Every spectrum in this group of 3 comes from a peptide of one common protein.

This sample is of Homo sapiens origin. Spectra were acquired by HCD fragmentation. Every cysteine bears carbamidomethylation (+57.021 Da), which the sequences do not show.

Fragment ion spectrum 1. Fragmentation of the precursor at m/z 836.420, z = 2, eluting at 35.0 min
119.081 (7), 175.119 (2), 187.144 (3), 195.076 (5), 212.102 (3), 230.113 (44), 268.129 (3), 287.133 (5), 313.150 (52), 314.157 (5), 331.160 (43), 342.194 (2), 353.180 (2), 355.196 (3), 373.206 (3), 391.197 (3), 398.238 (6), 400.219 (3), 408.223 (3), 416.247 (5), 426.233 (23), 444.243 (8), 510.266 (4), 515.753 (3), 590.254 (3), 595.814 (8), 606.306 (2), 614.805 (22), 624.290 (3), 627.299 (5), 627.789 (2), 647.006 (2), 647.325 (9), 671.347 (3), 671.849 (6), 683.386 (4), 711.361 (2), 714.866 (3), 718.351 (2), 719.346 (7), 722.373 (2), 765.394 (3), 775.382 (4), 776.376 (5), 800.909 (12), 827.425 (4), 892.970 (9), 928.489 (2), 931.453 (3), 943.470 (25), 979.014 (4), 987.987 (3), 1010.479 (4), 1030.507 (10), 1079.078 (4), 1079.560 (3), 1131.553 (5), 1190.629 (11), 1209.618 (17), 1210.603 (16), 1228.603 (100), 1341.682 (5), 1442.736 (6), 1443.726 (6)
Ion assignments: 510.266 y5, 647.325 y6, 775.382 y8, 943.470 y10, 1030.507 y11, 515.753 y11(2+), 1131.553 y12, 1228.603 y13, 614.805 y13(2+), 1341.682 y14, 671.347 y14(2+), 1442.736 y15, 230.113 b2, 331.160 b3, 444.243 b4, 1210.603 y13-H2O, 212.102 b2-H2O, 313.150 b3-H2O, 426.233 b4-H2O, 711.361 b7-H2O, 416.247 a4, 827.425 precursor-H2O(2+)
ID: TQTLPTSPAGAHGPHSL (99%)

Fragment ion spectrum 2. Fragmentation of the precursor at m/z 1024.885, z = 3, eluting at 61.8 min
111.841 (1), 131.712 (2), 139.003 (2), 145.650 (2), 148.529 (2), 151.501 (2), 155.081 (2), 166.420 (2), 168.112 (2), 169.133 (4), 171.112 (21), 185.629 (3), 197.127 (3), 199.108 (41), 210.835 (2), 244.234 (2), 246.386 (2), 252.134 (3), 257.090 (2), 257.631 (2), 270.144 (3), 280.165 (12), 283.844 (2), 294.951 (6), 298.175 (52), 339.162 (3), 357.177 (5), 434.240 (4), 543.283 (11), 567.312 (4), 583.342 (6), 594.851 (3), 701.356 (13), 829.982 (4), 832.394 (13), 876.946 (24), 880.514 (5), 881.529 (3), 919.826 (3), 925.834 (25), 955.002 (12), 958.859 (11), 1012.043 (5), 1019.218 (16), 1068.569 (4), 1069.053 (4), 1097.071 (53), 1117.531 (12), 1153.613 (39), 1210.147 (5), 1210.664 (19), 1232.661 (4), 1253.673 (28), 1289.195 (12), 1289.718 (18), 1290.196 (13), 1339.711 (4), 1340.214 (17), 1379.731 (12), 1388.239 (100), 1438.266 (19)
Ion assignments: 543.283 y5, 701.356 y7, 832.394 y8, 1117.531 y11, 876.946 y17(2+), 955.002 y18(2+), 1068.569 y20(2+), 1097.071 y21(2+), 1153.613 y22(2+), 1210.147 y23(2+), 1253.673 y24(2+), 1289.195 y25(2+), 1339.711 y26(2+), 1388.239 y27(2+), 925.834 y27(3+), 199.108 b2, 298.175 b3, 567.312 b6, 880.514 b9, 1379.731 y27-NH3(2+), 280.165 b3-H2O, 171.112 a2, 1019.218 precursor-NH3(3+), 169.133 int PV-CO, 197.127 int PV, 252.134 int PTA-H2O, 270.144 int PTA, 357.177 int PTAS, 583.342 int PTASLL
ID: TPVPTASLLGNLRPPSLLQGEVMGTPSSPR (99%)

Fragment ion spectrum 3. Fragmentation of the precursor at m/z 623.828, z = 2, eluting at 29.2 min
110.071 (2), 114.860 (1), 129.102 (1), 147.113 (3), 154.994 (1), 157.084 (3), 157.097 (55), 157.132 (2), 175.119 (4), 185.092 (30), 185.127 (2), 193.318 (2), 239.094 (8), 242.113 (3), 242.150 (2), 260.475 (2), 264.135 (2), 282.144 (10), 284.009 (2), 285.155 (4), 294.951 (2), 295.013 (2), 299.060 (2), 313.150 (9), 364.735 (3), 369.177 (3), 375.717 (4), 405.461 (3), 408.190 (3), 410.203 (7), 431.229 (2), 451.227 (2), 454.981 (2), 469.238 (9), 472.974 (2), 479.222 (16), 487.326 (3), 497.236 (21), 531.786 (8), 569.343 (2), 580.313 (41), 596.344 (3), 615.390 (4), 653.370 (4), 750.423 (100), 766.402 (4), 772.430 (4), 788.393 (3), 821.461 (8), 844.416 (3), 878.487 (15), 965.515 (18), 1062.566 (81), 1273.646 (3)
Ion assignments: 175.119 y1, 596.344 y6, 653.370 y7, 750.423 y8, 375.717 y8(2+), 821.461 y9, 878.487 y10, 965.515 y11, 1062.566 y12, 531.786 y12(2+), 580.313 y13(2+), 185.092 b2, 282.144 b3, 369.177 b4, 497.236 b6, 431.229 y10-NH3(2+), 264.135 b3-H2O, 408.190 b5-H2O, 479.222 b6-H2O, 157.097 a2, 469.238 a6, 242.113 int PSG, 313.150 int PSGA, 410.203 int PPSGA
ID: SPPSGAPGPPAGVR (99%)

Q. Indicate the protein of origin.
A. von Willebrand factor C and EGF domain-containing protein (VWCE, Q96DN2).

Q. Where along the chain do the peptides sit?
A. SPPSGAPGPPAGVR (301-314), TPVPTASLLGNLRPPSLLQGEVMGTPSSPR (343-372), TQTLPTSPAGAHGPHSL (810-826).

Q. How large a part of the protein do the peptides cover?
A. 6% of the protein: 61 of 955 residues.